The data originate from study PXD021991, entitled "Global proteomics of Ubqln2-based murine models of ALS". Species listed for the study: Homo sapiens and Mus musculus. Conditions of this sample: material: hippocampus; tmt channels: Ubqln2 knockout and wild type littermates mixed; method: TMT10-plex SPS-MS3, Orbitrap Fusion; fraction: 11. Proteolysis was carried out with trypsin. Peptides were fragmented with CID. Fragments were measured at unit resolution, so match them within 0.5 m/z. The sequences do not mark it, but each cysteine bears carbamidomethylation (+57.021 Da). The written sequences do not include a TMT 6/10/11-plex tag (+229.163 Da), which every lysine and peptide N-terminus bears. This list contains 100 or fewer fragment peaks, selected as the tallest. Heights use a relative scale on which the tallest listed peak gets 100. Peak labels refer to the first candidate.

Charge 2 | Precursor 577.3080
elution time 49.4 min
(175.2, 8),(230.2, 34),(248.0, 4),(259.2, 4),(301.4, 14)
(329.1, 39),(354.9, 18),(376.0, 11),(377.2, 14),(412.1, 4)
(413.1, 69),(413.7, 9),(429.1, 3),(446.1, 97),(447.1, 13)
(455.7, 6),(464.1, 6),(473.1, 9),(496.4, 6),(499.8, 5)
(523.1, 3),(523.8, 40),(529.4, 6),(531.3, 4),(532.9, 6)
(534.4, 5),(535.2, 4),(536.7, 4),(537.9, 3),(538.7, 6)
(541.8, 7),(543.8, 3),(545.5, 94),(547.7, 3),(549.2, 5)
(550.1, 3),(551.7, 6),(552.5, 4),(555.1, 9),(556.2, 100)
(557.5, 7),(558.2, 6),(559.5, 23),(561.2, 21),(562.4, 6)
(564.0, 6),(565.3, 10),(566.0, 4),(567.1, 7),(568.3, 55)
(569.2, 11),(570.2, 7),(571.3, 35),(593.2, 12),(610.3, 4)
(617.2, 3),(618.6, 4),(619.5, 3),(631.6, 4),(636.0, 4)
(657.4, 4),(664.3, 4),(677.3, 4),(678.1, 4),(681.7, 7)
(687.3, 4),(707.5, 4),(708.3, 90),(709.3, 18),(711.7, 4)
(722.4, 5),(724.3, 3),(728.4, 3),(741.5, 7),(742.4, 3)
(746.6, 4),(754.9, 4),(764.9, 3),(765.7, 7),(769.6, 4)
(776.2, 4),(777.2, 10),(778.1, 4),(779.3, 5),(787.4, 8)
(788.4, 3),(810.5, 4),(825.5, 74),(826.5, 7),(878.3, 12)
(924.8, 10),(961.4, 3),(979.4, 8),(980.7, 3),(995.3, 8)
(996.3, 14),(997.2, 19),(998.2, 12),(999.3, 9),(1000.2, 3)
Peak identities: 175.2 = y1+; 446.1 = y4+; 561.2 = y5+; 777.2 = y7+; 377.2 = b1+; 464.1 = b2+; 593.2 = b3+; 708.3 = b4+; 878.3 = b6+; 979.4 = b7+; 961.4 = b7-H2O+; 565.3 = a3+; 568.3 = p-H2O++; 447.1 = y4+ isotope; 709.3 = b4+ isotope; 778.1 = y7+ isotope
Likeliest peptide: FSEDGITR
Assignment confidence: 98%
Calculated mass: 1152.5978 Da | Precursor error: +3.2 ppm | Bonds covered: 6 of 7 | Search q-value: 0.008 | Protein: Kinase non-catalytic C-lobe domain-containing protein 1 (Kndc1, Q0KK55) | Species: Mus musculus | Order taken from the database: G5-I6